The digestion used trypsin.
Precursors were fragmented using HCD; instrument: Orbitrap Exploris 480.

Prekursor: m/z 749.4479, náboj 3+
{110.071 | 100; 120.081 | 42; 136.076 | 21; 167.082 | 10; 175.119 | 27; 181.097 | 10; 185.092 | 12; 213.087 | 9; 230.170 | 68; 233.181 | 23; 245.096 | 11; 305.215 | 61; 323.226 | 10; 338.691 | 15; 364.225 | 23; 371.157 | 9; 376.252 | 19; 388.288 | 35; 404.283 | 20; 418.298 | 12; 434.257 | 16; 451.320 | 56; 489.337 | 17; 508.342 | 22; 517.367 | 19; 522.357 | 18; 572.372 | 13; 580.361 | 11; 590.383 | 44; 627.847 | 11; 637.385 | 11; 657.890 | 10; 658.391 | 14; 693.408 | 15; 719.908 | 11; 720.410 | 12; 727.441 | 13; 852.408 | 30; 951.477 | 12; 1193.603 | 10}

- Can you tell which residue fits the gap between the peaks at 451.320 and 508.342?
  The separation is 57.022, consistent with glycine (G) at residue mass 57.021.

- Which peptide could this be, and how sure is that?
  (+304.21)-EMTADVIELK(+304.21)GK(+304.21) (99%)

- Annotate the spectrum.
  451.320	y1+
508.342	y2+
434.257	b1+
852.408	b5+
951.477	b6+
1193.603	b8+
305.215	whole tag

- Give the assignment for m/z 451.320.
  The annotation at m/z 451.320 is y1+, which stands for the last residue (K), charge 1+.